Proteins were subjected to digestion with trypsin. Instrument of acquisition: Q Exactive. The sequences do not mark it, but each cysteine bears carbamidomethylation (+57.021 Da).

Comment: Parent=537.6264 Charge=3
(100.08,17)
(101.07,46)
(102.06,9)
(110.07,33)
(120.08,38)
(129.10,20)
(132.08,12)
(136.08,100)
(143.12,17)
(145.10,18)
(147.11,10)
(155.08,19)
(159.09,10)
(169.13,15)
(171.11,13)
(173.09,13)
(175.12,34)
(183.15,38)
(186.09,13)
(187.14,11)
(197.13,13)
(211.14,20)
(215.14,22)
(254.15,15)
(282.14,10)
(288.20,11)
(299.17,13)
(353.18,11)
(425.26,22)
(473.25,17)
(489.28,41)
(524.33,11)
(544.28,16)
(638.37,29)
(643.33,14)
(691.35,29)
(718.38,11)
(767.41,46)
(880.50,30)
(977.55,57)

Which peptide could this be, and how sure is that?
ATQGIYPLQ[+0.9840]NVHIR
Certainty: 0.95

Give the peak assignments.
imm. Q at 101.07, imm. H at 110.07, imm. Y at 136.08, int(GI-CO) at 143.12, a2 at 145.10, b2-H2O at 155.08, int(GI) at 171.11, b2 at 173.09, y1 at 175.12, int(PL-CO) at 183.15, int(QG) at 186.09, int(PL) at 211.14, y2 at 288.20, int(QGI) at 299.17, y3 at 425.26, y8^2+ at 489.28, y4 at 524.33, y5 at 638.37, y6 at 767.41, y7 at 880.50, y8 at 977.55

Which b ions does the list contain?
b2.

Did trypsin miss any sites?
None.

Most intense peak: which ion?
mz=136.08; ion=imm. Y; description=the immonium ion of tyrosine